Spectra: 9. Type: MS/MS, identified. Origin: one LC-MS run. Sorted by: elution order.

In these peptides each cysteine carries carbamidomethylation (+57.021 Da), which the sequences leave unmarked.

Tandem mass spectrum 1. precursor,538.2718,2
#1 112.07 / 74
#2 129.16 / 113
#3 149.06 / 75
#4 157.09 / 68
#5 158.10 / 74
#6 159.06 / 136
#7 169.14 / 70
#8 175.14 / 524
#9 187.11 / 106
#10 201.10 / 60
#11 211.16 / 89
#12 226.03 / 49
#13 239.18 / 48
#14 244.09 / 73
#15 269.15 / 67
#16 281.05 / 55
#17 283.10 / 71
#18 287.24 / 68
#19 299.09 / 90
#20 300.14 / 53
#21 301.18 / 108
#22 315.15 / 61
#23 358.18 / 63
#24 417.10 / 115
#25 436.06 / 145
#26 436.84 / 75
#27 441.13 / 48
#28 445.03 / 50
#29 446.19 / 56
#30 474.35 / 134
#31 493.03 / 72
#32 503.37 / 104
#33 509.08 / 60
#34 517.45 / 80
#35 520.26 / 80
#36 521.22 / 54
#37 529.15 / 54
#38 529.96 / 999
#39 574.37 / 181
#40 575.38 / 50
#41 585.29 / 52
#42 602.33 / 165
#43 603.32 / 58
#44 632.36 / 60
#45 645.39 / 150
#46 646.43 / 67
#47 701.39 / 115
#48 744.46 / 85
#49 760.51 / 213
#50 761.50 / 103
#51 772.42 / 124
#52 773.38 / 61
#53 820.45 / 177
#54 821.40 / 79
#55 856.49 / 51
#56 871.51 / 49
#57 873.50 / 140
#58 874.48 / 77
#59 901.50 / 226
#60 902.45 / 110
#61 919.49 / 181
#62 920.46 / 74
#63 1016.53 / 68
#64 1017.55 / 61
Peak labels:
y1	175.14
b8	901.50
a5	574.37
y8	919.49
y7	820.45
b5	602.33
a8	873.50
y4	474.35
b7	772.42
b6	701.39
a1	129.16
a7	744.46
y7 isotope	821.40
y1-NH3	158.10
y8 isotope	920.46
y2-NH3	287.24
y1-H2O	157.09
y3-NH3	358.18
b7 isotope	773.38
b2-NH3	239.18
Putative peptide: RVGCEVAER, 99%
Source protein: Kinteoplast poly(A) polymerase complex 1 subunit (Tb11.01.7510, Q381K1) | Protein positions: 76-84

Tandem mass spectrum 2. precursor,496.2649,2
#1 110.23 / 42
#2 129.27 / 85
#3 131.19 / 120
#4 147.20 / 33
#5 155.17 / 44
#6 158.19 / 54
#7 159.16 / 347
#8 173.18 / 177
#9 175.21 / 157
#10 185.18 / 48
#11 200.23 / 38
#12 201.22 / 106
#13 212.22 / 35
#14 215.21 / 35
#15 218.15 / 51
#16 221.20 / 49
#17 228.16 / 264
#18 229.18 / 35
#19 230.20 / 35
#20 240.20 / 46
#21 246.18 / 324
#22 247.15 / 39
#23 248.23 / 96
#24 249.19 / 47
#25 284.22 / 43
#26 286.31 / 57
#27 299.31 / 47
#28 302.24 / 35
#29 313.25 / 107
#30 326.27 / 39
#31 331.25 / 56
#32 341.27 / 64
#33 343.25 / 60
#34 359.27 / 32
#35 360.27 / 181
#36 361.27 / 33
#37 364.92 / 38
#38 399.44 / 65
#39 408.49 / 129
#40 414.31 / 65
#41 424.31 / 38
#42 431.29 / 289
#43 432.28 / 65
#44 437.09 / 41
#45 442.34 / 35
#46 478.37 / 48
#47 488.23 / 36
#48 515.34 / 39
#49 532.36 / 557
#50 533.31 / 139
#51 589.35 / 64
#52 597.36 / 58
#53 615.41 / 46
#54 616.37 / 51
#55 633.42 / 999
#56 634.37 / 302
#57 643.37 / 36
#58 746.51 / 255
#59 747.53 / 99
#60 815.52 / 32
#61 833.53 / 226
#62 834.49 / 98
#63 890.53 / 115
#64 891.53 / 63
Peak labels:
y6	633.42
y5	532.36
b2	159.16
b3	246.18
y6 isotope	634.37
y4	431.29
b3-H2O	228.16
y7	746.51
y8	833.53
y3	360.27
y1	175.21
y5 isotope	533.31
y8-H2O++	408.49
a2	131.19
y9	890.53
y7 isotope	747.53
y8 isotope	834.49
y4-NH3	414.31
b4-H2O	341.27
y9 isotope	891.53
y3-NH3	343.25
y2-NH3	286.31
a4	331.25
y1-NH3	158.19
a3	218.15
y6-NH3	616.37
y5-NH3	515.34
b5-H2O	442.34
y3 isotope	361.27
y8-H2O	815.52
b4	359.27
Putative peptide: TGSLTTAGQR, 99%

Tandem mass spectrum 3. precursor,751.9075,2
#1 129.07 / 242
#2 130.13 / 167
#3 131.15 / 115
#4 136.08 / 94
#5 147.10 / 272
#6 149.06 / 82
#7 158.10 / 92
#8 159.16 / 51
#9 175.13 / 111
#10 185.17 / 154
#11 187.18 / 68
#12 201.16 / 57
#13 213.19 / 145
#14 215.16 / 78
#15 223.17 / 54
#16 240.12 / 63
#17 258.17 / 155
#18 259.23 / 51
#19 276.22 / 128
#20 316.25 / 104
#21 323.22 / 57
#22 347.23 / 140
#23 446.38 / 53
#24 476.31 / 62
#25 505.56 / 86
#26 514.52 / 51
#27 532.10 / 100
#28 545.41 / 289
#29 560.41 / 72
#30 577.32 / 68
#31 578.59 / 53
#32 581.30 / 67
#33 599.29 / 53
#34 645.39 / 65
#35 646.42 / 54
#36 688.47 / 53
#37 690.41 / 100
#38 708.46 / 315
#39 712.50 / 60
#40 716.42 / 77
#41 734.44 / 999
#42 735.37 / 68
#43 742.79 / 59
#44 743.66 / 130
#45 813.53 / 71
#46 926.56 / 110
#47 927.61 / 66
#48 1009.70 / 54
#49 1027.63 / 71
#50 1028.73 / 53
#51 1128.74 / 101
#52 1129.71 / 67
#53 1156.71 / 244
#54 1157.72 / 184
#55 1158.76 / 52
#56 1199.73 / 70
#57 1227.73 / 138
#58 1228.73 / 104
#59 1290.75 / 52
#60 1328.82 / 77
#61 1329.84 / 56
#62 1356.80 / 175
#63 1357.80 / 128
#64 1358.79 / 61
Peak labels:
y1	147.10
b10	1156.71
y1-H2O	129.07
b10 isotope	1157.72
b12	1356.80
y2-H2O	258.17
a2	185.17
b2	213.19
y3	347.23
b11	1227.73
b12 isotope	1357.80
y2	276.22
b8	926.56
b11 isotope	1228.73
y9++	532.10
y6	690.41
a12	1328.82
y5-NH3	560.41
b7	813.53
b9	1027.63
a11	1199.73
y5	577.32
b8 isotope	927.61
y4	476.31
b6	712.50
b9-H2O	1009.70
b9 isotope	1028.73
y11	1290.75
Putative peptide: VLLDRDTLTEAEK, 99%
Source protein: MICOS complex subunit MIC10 (Tb10.70.6330, Q38C83) | Protein positions: 13-25

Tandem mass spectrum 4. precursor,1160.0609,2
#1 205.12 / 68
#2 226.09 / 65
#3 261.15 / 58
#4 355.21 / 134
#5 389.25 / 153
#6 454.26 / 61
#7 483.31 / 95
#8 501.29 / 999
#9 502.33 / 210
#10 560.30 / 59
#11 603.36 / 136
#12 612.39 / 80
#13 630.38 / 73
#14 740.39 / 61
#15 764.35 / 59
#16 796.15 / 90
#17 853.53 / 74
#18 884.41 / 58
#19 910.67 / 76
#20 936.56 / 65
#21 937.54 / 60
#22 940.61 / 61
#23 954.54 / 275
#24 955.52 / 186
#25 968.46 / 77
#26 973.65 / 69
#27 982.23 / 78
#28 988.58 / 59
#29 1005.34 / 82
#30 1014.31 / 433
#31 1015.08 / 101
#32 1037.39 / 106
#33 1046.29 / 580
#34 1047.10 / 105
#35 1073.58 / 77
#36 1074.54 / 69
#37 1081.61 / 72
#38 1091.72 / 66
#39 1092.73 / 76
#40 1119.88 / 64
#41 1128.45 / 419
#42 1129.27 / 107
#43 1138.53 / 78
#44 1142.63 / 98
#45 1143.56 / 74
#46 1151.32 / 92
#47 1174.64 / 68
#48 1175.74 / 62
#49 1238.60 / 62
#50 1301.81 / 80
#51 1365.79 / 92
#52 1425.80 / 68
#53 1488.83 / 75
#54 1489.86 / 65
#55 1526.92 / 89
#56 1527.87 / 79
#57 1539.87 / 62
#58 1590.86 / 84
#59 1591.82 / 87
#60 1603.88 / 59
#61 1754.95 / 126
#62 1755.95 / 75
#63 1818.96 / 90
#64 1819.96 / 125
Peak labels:
y5	501.29
y18++	1046.29
y9	954.54
y5 isotope	502.33
y9 isotope	955.52
b15 isotope	1819.96
y5-H2O	483.31
b11	1365.79
precursor-H2O++	1151.32
b15	1818.96
y6-H2O	612.39
y10-H2O	1073.58
b8	968.46
y13	1488.83
y6	630.38
b9	1081.61
y10	1091.72
y13 isotope	1489.86
y9-H2O	936.56
y11	1238.60
a8	940.61
y17-H2O++	988.58
y14	1603.88
Putative peptide: IDPYQVDHLM[+15.9949]HPNLEPGAEK, 90%
Source protein: Pyruvate, phosphate dikinase (Tb11.02.4150, Q385E1) | Protein positions: 396-415

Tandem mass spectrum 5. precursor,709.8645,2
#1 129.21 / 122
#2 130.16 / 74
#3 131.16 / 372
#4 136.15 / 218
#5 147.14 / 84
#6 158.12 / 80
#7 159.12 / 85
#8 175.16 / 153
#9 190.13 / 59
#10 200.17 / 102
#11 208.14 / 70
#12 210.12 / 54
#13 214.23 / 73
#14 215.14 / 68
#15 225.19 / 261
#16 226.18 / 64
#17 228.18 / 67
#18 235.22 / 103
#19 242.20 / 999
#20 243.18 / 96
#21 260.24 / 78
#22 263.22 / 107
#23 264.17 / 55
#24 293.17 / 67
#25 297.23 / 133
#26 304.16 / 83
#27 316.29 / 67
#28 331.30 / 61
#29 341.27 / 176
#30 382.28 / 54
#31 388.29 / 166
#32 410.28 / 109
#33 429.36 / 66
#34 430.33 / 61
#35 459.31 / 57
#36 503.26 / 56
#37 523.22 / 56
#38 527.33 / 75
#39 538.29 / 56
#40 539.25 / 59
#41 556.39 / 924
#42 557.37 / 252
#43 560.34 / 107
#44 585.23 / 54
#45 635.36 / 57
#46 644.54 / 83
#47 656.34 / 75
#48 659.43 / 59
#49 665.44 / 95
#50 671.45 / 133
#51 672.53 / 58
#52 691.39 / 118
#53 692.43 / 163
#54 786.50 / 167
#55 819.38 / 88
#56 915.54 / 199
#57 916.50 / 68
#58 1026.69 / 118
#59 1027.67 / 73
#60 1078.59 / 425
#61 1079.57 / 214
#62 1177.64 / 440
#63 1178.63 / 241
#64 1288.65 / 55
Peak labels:
b2	242.20
y6	556.39
y11	1177.64
y10	1078.59
b2-NH3	225.19
y6 isotope	557.37
y11 isotope	1178.63
imm. Y	136.15
y10 isotope	1079.57
y9	915.54
b3	341.27
y8	786.50
y4	388.29
y7	671.45
y1-H2O	129.21
y1	147.14
y12-H2O++	644.54
y2	260.24
a2	214.23
y9 isotope	916.50
y3	331.30
y7 isotope	672.53
y5	459.31
y12-NH3	1288.65
Putative peptide: IQVYEDDPAGALK, 99%
Source protein: Uncharacterized protein (Tb08.29H22.400, Q57W10) | Protein positions: 288-300

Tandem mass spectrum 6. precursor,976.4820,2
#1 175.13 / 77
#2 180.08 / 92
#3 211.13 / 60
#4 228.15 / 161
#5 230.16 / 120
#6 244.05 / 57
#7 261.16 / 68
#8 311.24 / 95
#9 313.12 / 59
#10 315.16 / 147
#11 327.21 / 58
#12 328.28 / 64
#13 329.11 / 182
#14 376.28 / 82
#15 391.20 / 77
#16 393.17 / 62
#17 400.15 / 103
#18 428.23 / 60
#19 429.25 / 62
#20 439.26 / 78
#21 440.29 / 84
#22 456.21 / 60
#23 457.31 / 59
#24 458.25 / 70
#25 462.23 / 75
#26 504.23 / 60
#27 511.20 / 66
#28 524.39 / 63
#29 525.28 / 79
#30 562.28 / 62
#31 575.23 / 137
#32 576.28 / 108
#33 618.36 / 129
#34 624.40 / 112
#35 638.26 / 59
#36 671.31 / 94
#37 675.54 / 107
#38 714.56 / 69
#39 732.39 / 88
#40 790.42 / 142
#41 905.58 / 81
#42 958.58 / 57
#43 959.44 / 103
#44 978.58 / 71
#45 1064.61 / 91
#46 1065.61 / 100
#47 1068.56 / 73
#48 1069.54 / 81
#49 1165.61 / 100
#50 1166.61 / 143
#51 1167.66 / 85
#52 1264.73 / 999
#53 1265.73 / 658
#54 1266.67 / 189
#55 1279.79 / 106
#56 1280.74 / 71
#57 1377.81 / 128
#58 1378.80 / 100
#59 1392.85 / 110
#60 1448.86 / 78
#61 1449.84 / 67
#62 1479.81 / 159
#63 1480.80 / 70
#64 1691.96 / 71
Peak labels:
y12	1264.73
y12 isotope	1265.73
y8	790.42
b5	575.23
y13	1377.81
y7	675.54
y13 isotope	1378.80
b6-NH3	671.31
y4 or b3	376.28
y9	905.58
y14	1448.86
y1	175.13
y10	1068.56
y16	1691.96
b2	261.16
y14 isotope	1449.84
b4	504.23
Putative peptide: LM[+15.9949]DQALPVYDDVVTGSGR, 99%
Source protein: Cytochrome-c oxidase (Tb10.70.2320, Q38BB3) | Protein positions: 58-75

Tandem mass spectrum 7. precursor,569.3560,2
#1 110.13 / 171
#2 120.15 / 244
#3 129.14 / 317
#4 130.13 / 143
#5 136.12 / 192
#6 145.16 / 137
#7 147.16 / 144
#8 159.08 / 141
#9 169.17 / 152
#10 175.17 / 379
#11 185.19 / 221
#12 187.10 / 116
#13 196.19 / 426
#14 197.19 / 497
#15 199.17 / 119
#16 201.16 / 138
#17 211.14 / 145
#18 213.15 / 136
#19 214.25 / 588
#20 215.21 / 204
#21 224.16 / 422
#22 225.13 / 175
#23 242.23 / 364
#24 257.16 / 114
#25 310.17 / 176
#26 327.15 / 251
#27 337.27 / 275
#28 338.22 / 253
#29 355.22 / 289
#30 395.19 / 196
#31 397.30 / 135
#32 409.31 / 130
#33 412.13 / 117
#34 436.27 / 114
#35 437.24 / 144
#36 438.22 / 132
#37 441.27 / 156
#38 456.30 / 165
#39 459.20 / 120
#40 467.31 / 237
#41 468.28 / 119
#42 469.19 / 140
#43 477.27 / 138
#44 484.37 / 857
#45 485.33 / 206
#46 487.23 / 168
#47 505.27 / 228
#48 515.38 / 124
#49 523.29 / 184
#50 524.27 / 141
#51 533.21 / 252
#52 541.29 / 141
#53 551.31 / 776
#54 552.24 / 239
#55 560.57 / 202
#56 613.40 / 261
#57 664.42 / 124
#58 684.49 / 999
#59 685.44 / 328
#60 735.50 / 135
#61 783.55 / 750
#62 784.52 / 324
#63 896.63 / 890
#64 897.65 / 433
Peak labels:
y6	684.49
y8	896.63
y4	484.37
y7	783.55
a2	214.25
y8 isotope	897.65
b2-H2O	224.16
y1	175.17
b2	242.23
y6 isotope	685.44
y7 isotope	784.52
b3	355.22
b3-H2O	337.27
y5	613.40
y4-NH3	467.31
y4 isotope	485.33
precursor-H2O++	560.57
b4-NH3	437.24
b4-H2O	436.27
Putative peptide: QLLVAEPLVR, 99%
Source protein: Uncharacterized protein (Tb08.12O16.140, Q57YH2) | Protein positions: 160-169

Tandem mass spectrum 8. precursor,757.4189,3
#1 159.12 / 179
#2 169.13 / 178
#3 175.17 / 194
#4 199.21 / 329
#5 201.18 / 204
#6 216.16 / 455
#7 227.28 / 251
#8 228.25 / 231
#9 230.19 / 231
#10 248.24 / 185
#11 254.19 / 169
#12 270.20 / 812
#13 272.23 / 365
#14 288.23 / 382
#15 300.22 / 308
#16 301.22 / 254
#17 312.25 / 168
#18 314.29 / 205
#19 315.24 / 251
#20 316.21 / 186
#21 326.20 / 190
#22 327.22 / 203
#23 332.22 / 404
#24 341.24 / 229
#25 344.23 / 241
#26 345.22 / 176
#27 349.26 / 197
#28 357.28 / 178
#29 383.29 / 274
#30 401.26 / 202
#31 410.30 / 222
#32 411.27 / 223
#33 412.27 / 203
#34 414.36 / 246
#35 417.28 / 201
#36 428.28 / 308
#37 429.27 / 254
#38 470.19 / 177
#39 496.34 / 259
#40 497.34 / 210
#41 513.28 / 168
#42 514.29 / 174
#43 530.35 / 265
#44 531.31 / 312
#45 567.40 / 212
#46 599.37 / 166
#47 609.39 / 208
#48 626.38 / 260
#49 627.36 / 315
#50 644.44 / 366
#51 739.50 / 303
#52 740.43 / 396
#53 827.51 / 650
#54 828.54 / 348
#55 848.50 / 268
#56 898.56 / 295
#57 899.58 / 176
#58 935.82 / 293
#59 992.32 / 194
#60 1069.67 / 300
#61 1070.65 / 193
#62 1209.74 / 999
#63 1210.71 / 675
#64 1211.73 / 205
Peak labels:
y11	1209.74
b3-H2O	270.20
y11 isotope	1210.71
y7	827.51
b3	288.23
a7	644.44
y7 isotope	828.54
b11++	531.31
y8	898.56
y18++	935.82
b4-H2O	383.29
y4	496.34
y7++	414.36
y2-H2O	230.19
y5	567.40
b4	401.26
y3	349.26
y19++	992.32
b2	175.17
y2	248.24
y8 isotope	899.58
Putative peptide: SSILSAISSSKPTIAPYAFTTK, 90%
Source protein: GTP-binding protein, putative (Tb10.6k15.3230, Q38AM0) | Protein positions: 188-209

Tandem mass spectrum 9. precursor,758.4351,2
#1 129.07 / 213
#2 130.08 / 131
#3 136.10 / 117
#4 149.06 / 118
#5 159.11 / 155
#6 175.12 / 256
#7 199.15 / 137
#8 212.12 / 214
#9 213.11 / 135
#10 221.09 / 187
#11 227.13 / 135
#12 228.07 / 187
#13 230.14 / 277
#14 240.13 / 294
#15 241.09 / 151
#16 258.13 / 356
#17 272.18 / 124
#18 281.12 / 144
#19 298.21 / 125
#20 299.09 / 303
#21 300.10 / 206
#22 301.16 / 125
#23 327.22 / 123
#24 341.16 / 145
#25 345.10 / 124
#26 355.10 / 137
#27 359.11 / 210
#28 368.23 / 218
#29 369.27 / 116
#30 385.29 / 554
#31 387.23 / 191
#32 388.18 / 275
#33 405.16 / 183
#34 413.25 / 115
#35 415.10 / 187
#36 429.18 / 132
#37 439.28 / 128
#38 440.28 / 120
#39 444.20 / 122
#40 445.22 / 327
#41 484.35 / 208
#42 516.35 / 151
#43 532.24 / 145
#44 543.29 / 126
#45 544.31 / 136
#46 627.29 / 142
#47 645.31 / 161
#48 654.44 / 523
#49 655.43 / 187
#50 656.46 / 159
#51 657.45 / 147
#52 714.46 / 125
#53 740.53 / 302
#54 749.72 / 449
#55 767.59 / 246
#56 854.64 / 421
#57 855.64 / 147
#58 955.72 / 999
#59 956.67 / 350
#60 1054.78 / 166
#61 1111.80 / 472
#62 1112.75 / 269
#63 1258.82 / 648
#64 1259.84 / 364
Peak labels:
y9	955.72
y12	1258.82
y3	385.29
y6	654.44
y11	1111.80
precursor-H2O++	749.72
y8	854.64
y12 isotope	1259.84
b2	258.13
y9 isotope	956.67
b4-NH3	445.22
b2-H2O	240.13
a2	230.14
b3-NH3	388.18
y11 isotope	1112.75
y1	175.12
y7	767.59
y4	484.35
b3-H2O	387.23
y6 isotope	655.43
b3	405.16
y10	1054.78
b6-NH3	645.31
y8 isotope	855.64
b5-NH3	544.31
b5-H2O	543.29
b4-H2O	444.20
Putative peptide: QEFGVTSLGLVPLR, 99%
Source protein: adenylate cyclase (Tb11.01.5310, Q382G3) | Protein positions: 1054-1067

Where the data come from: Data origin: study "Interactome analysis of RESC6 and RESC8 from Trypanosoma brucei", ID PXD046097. Sampled organism(s): Trypanosoma brucei. Proteolysis: trypsin. Precursors were fragmented using HCD; instrument: Orbitrap Fusion Lumos. Fragment tolerance: 0.5 m/z.